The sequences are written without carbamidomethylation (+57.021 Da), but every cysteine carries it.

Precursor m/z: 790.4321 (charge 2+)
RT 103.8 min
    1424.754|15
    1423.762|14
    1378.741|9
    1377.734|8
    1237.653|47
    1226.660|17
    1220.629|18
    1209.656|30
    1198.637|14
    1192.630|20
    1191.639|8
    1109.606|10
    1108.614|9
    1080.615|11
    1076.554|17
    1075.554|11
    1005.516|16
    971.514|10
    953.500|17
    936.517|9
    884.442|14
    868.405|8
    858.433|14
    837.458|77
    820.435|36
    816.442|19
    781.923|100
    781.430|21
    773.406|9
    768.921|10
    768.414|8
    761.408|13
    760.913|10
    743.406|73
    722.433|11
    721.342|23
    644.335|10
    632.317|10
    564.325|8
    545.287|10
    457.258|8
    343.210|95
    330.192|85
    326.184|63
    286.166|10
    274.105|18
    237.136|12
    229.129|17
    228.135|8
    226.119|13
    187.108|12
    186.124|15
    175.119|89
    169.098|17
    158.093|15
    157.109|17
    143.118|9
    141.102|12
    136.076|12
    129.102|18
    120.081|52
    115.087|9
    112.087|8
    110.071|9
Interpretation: RPQNLLDVTAEPAR
P(correct): 0.99
PTMs: none; Elemental formula: C67H114N22O22; Calculated monoisotopic mass: 1578.8478 Da; Precursor mass error: +1.2 ppm; Cleavages seen: 9 of 13; Species: Mycobacterium tuberculosis
Assignments:
175.119 → y1+
343.210 → y3+
644.335 → y6+
743.406 → y7+
858.433 → y8+
971.514 → y9+
1198.637 → y11+
1423.762 → y13+
722.433 → b6+
837.458 → b7+
936.517 → b8+
1108.614 → b10+
1237.653 → b11+
157.109 → y1-H2O+
158.093 → y1-NH3+
229.129 → y2-NH3+
326.184 → y3-NH3+
953.500 → y9-H2O+
237.136 → b2-NH3+
820.435 → b7-NH3+
1220.629 → b11-NH3+
1080.615 → a10+
1209.656 → a11+
781.430 → p-H2O++
781.923 → p-NH3++
141.102 → PA-CO internal
169.098 → PA internal
226.119 → PQ internal
228.135 → NL internal
112.087 → R-NH3 immonium
1424.754 → y13+ 13C

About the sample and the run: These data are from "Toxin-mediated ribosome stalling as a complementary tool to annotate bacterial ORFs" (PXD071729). Sample: Mycobacterium tuberculosis H37Rv. Peptides were produced with trypsin as the protease. Measured on Orbitrap Eclipse.